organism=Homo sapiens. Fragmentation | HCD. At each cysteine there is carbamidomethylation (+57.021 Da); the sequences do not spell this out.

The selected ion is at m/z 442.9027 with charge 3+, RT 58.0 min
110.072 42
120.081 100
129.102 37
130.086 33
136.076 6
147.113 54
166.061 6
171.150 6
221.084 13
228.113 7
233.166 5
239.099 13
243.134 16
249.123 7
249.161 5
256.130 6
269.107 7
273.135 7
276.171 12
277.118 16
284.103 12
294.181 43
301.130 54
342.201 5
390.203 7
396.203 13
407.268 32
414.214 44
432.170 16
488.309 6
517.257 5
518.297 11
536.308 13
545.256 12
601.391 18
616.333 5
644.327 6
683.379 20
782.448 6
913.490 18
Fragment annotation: 147.113 is y1 +K, 294.181 is y2 +F, 407.268 is y3 +L, 536.308 is y4 +E, 683.379 is y5 +F, 782.448 is y6 +V, 913.490 is y7 +M, 414.214 is b3 +LYH, 545.256 is b4 +M, 273.135 is b4(2+), 644.327 is b5 +V, 396.203 is b6(2+) +F, 517.257 is b8(2+) +EL, 129.102 is y1-H2O, 130.086 is y1-NH3, 276.171 is y2-H2O, 518.297 is y4-H2O, 249.161 is a2, 616.333 is a5, 243.134 is EL internal, 249.123 is FE-CO internal, 269.107 is HM internal, 277.118 is FE internal, 301.130 is YH internal, 390.203 is FEL internal, 432.170 is YHM internal, 110.072 is immonium H, 120.081 is immonium F, 136.076 is immonium Y
Likeliest peptide: LYHMVFELFK (confidence 99%)
Modified residues: none
Precursor mass error: +1.5 ppm
From protein: [Pyruvate dehydrogenase (acetyl-transferring)] kinase isozyme 1, mitochondrial (PDK1, Q15118)
Protein positions: 273-282
Taxon: Homo sapiens
Observed mass: 1325.686 Da
Order taken from the database: L1-H3